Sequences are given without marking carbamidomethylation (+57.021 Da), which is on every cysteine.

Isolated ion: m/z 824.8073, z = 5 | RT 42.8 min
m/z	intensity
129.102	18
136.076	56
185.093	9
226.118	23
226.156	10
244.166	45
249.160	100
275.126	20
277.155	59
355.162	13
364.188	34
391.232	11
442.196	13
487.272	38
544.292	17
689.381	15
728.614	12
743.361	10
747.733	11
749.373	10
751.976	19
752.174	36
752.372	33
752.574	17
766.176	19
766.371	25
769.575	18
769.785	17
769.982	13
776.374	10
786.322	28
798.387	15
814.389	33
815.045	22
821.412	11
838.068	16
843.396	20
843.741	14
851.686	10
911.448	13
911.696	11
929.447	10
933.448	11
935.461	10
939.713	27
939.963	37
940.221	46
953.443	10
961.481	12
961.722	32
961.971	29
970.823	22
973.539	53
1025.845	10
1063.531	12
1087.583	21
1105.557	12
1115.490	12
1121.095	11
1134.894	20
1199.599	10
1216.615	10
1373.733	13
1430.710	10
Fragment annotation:
m/z 244.166: y2 +PK
m/z 391.232: y3 +F
m/z 973.539: y8
m/z 487.272: y8^2+
m/z 1087.583: y9 +N
m/z 544.292: y9^2+
m/z 1216.615: y10 +E
m/z 1430.710: y12 +DV
m/z 1105.557: y19^2+
m/z 970.823: y25^3+
m/z 751.976: y33^5+
m/z 277.155: b2 +LY
m/z 364.188: b3 +S
m/z 933.448: b9
m/z 821.412: b22^3+
m/z 935.461: b25^3+ +QVD
m/z 129.102: y1-H2O
m/z 226.156: y2-H2O
m/z 1199.599: y10-NH3
m/z 249.160: a2
m/z 355.162: int(PQE)
m/z 442.196: int(SPQE)
m/z 136.076: immonium Y
m/z 752.174: y33^5+ isotope
m/z 752.372: y33^5+ 2nd isotope
m/z 752.574: y33^5+ 3rd isotope
Suggested sequence: LYSPQESGALYPHDTHLLHNTSQVDVENPDLEKFPK as its M+1 isotope
Confidence: probable
Not ruled out: none found
Chemical formula: C184H276N48O60
Calculated mass: 4118.0021 Da
Intensity explained: 51%
Bond coverage: 13 of 35
Source protein: Bifunctional peptidase and arginyl-hydroxylase JMJD5 (KDM8, Q8N371)
Residues: 340-375
Protein's organism: Homo sapiens
Observed mass: 4119.000 Da (M+1 peak)

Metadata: This sample is of Homo sapiens origin. Proteins were cut into peptides with trypsin. Frag. method: HCD.